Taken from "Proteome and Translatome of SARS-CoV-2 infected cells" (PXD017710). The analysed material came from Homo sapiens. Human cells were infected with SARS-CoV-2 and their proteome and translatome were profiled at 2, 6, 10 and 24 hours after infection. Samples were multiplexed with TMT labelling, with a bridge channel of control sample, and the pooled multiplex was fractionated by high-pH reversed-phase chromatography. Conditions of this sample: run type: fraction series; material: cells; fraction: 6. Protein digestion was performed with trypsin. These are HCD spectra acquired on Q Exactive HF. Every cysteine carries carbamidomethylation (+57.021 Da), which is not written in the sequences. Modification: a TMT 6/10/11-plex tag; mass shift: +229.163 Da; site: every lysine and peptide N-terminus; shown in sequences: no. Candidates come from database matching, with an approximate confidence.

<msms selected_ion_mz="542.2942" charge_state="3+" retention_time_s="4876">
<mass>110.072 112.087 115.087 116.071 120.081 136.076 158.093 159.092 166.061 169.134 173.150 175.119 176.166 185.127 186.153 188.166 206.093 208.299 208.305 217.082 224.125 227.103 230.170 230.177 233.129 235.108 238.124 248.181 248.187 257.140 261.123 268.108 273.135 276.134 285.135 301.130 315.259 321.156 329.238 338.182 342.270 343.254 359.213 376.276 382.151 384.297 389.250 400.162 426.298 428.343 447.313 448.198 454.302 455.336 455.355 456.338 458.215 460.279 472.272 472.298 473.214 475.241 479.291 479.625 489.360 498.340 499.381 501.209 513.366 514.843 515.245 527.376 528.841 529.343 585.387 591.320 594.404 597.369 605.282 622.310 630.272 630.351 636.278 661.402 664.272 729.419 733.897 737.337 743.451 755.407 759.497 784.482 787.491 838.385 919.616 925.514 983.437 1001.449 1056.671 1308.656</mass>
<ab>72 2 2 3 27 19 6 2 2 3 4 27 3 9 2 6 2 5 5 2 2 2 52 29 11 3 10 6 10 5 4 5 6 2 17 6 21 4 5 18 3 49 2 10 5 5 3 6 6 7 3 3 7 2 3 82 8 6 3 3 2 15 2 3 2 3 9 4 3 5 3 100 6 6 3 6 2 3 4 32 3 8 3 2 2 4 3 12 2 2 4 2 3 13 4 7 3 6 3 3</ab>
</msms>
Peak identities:
immonium H 110.07
immonium R-NH3 112.09
immonium F 120.08
immonium Y 136.08
y1-NH3+ 158.09
y1+ 175.12
LA internal 185.13
TD internal 217.08
intact tag 230.17
PY-CO internal 233.13
y3++ 238.12
FH-CO internal 257.14
PY internal 261.12
HY-CO internal 273.14
FH internal 285.14
HY internal 301.13
a1+ 315.26
y2-NH3+ 321.16
y2+ 338.18
b1+ 343.25
DFH internal 400.16
a2+ 428.34
FHY internal 448.20
b2+ 456.34
y3-NH3+ 458.22
y3+ 475.24
a3+ 499.38
TDFH internal 501.21
b3+ 527.38
y4-NH3+ 605.28
y4+ 622.31
y5+ 737.34
a5+ 759.50
b5+ 787.49
y6+ 838.39
y7-H2O+ 983.44
y7+ 1001.45
Candidates:
* ILAPYTDFHYR | very strong, 99%
Explained intensity: 72%
Cleavages seen: 10 of 10
From protein: Rapamycin-insensitive companion of mTOR (RICTOR, Q6R327)
Protein's organism: Homo sapiens